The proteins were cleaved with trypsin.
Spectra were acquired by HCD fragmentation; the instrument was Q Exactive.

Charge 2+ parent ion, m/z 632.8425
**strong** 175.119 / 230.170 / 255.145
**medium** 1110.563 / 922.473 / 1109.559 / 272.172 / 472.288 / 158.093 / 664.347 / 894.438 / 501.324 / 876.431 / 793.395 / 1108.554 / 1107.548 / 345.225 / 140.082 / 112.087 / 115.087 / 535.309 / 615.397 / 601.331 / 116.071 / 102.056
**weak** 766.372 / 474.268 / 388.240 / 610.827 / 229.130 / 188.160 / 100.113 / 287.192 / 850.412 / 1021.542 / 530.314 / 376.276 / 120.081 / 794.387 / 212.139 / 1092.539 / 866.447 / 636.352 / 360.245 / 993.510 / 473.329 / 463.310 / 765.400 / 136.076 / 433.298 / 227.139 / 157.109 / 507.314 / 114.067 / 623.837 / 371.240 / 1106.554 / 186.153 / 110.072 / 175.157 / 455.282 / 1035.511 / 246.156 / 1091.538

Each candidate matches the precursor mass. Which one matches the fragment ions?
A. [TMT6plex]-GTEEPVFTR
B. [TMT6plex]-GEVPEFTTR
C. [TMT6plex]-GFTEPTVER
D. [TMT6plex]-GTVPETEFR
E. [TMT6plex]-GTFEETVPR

Answer: E ([TMT6plex]-GTFEETVPR).

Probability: 99%
Annotation:
ion	m/z
y1	175.119
y2	272.172
y3	371.240
y4	472.288
y5	601.331
b1	287.192
b2	388.240
b3	535.309
b4	664.347
b5	793.395
b6	894.438
b7	993.510
y1-H2O	157.109
y1-NH3	158.093
y2-NH3	255.145
b6-H2O	876.431
a2	360.245
a3	507.314
a4	636.352
a5	765.400
a6	866.447
precursor-H2O²⁺	623.837
immonium E	102.056
immonium R-NH3	112.087
immonium F	120.081
whole tag	230.170